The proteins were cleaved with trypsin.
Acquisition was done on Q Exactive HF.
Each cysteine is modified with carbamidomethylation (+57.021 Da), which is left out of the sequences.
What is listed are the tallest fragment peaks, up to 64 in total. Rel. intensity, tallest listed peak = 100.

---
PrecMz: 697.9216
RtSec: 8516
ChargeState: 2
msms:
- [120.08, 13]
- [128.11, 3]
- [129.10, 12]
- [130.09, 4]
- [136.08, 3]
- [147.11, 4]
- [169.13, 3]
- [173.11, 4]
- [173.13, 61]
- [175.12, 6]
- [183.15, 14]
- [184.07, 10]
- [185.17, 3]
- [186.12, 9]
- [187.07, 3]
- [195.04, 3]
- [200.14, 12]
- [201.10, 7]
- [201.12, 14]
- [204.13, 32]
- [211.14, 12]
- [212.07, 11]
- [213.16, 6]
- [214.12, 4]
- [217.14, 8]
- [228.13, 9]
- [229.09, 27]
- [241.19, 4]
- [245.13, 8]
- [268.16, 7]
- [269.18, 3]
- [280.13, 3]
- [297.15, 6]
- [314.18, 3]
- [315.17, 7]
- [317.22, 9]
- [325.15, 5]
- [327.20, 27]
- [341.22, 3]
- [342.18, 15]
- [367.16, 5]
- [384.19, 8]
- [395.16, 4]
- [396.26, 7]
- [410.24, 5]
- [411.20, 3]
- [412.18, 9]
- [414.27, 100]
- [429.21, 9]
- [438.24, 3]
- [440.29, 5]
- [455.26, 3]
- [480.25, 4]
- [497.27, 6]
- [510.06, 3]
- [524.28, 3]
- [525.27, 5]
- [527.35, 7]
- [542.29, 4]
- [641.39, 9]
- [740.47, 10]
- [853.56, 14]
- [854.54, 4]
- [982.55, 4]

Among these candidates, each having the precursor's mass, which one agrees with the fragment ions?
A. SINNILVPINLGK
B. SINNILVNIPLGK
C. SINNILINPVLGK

Answer: B

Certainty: 99%
Explained peaks: y1-H2O 129.10; y1-NH3 130.09; y1 147.11; a2 173.13; int IP-CO 183.15; int LV-CO 185.17; y2-H2O 186.12; int IN-CO 200.14; int NN-CO 201.10; b2 201.12; y2 204.13; int IP 211.14; int LV 213.16; int VN 214.12; int IN 228.13; int NN 229.09; int PLG 268.16; b3-H2O 297.15; b3 315.17; y3 317.22; int LVN 327.20; int INN 342.18; y4-H2O 396.26; b4-H2O 411.20; b4-NH3 412.18; y4 414.27; b4 429.21; int NILV 440.29; b5-H2O 524.28; b5-NH3 525.27; y5 527.35; b5 542.29; y6 641.39; y7 740.47; y8 853.56